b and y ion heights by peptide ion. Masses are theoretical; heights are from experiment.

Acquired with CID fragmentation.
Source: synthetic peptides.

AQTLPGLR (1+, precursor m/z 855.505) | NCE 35
288.203|2 [y2]
301.151|11 [b3]
345.224|1 [y3]
414.235|3 [b4]
442.277|100 [y4]
511.287|1 [b5]
555.361|45 [y5]
568.309|4 [b6]
656.409|23 [y6]
681.393|11 [b7]
784.468|6 [y7]

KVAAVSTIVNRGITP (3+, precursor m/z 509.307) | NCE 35
150.108|1 [b3++]
217.118|13 [y2]
228.171|1 [b2]
235.160|1 [b5++]
272.166|1 [y5++]
299.208|1 [b3]
329.188|1 [y6++]
329.200|1 [b7++]
330.202|1 [y3]
370.245|1 [b4]
378.722|1 [y7++]
385.742|1 [b8++]
387.224|1 [y4]
435.264|2 [y8++]
435.276|2 [b9++]
469.313|1 [b5]
485.788|1 [y9++]
492.298|1 [b10++]
529.304|1 [y10++]
543.325|1 [y5]
556.345|1 [b6]
570.348|3 [b11++]
578.838|1 [y11++]
598.859|1 [b12++]
614.356|1 [y12++]
655.401|100 [b13++]
657.368|3 [y6]
657.393|3 [b7]
699.409|1 [y14++]
705.925|80 [b14++]
756.436|2 [y7]
770.477|1 [b8]
869.520|1 [y8]
869.545|1 [b9]
970.568|1 [y9]
1057.600|1 [y10]
1156.668|1 [y11]
1196.711|1 [b12]

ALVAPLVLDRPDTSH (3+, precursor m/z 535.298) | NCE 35
156.077|1 [y1]
172.582|1 [y3++]
185.128|8 [b2]
243.109|1 [y2]
278.622|1 [y5++]
284.197|7 [b3]
344.156|1 [y3]
355.234|7 [b4]
356.672|1 [y6++]
414.186|1 [y7++]
452.287|1 [b5]
459.183|1 [y4]
470.728|1 [y8++]
520.262|1 [y9++]
524.829|1 [b10++]
556.236|1 [y5]
565.371|1 [b6]
573.356|1 [b11++]
576.804|1 [y10++]
625.330|33 [y11++]
630.869|1 [b12++]
660.849|30 [y12++]
664.439|1 [b7]
681.393|1 [b13++]
710.383|100 [y13++]
724.909|1 [b14++]
766.925|1 [y14++]
777.523|1 [b8]
827.364|1 [y7]
892.550|1 [b9]
940.448|1 [y8]
1039.517|1 [y9]
1048.651|1 [b10]
1152.601|1 [y10]